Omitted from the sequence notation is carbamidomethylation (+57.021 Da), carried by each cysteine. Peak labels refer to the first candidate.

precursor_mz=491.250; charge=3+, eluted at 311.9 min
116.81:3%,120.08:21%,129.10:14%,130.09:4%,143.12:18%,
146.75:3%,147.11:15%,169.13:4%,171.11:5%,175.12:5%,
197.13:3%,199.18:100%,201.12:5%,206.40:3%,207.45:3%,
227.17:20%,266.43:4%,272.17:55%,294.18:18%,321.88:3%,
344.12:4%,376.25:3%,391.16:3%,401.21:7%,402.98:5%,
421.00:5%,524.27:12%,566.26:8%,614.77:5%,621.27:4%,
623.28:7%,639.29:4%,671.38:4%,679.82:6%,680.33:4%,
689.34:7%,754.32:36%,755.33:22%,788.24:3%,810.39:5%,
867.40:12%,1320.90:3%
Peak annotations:
175.12,y1 +R
272.17,y2 +P
401.21,y3 +E
689.34,y5 +CK
566.26,y9²⁺
623.28,y10²⁺ +N
679.82,y11²⁺ +L
227.17,b2 +IL
614.77,y10-NH3²⁺
199.18,a2
344.12,int NND
Plausible peptides: {"ILNNDNVCKEPR": "99%"}
Molecular formula: C60H102N20O21S | Calculated mass: 1470.7249 Da | Matched intensity: 47% | Backbone bonds with an ion: 7 of 11 | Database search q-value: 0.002 | Observed mass: 1470.728 Da | Stretches of unproven order: N4-V7, C8-K9

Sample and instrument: This one is from Trichoplax sp. H2. Recorded for this sample: material: whole animals. Proteins were proteolysed with trypsin. Instrument and fragmentation method: Q Exactive, HCD.